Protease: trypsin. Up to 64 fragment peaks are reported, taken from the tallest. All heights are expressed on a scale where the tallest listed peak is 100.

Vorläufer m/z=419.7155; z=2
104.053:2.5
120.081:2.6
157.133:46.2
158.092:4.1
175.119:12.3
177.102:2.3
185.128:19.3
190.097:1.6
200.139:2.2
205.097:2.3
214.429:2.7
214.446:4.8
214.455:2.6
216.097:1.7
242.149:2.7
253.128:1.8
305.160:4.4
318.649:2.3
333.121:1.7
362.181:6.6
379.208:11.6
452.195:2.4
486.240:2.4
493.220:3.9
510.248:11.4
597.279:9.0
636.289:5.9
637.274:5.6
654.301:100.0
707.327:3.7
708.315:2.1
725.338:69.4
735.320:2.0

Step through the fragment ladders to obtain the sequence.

Converting the precursor at m/z 419.7155 (2+) to neutral mass gives 837.416 Da.

Stepping through the y ions from the C-terminus, beginning from water plus a proton (19.018):
y1 175.119: +156.101 = R
y3 379.208: +204.089 = a gap that could be F + G
y4 510.248: +131.040 = M
y5 597.279: +87.031 = S
y6 654.301: +57.022 = G
y7 725.338: +71.037 = A
Final y -> MH+: 113.09 = L/I

b-ion ladder, read starting at the N-terminus, from a single proton (1.007):
b2 185.128: +184.121 = a gap that could be A + L/I
b3 242.149: +57.021 = G

Putting the steps together: LAGSM{204.089}R. This is not a full sequence. Read L as L or I.

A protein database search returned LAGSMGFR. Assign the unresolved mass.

204.089 = GF (calculated 204.090)
Whole peptide: calculated 837.417 Da, measured 837.416.

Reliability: 99%
Ion assignments: 104.053 -> imm(M), 120.081 -> imm(F), 157.133 -> a2, 158.092 -> y1-NH3, 175.119 -> y1, 177.102 -> internal GF-CO, 185.128 -> b2, 205.097 -> internal GF, 216.097 -> internal AGS, 242.149 -> b3, 305.160 -> y2-NH3, 318.649 -> y6-H2O^2, 333.121 -> internal GSMG, 362.181 -> y3-NH3, 379.208 -> y3, 493.220 -> y4-NH3, 510.248 -> y4, 597.279 -> y5, 636.289 -> y6-H2O, 637.274 -> y6-NH3, 654.301 -> y6, 707.327 -> y7-H2O, 708.315 -> y7-NH3, 725.338 -> y7